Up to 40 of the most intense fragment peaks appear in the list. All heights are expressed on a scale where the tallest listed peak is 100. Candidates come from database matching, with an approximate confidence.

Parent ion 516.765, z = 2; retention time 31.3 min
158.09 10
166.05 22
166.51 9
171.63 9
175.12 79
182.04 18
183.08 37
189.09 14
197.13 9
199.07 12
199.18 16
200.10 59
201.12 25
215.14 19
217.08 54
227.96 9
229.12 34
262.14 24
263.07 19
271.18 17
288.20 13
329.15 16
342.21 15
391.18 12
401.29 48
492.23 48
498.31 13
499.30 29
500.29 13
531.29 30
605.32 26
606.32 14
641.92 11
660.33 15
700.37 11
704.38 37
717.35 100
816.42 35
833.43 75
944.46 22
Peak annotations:
262.14,y2+
391.18,y3+
492.23,y4+
605.32,y5+
704.38,y6+
833.43,y7+
200.10,b2+
329.15,b3+
944.46,y8-NH3+
183.08,b2-NH3+
Proposed peptide: AQEVITEDK 99%
Modifications: none; Calculated mass: 1031.5135 Da; Bonds covered: 6 of 8; Taxon: Aquifex aeolicus; Measured neutral mass: 1031.515 Da

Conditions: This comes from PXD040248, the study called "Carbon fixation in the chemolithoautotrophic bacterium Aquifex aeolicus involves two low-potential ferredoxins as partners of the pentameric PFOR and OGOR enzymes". The analysed material came from Aquifex aeolicus. Experimental condition: strain: VF5; material: cells; medium: SME mineral medium with thiosulfate under H2/CO2; time: late exponential phase; extract: total protein extract (5% SDS), S-Trap digestion. Proteolysis: trypsin. Instrument: Q Exactive, HCD.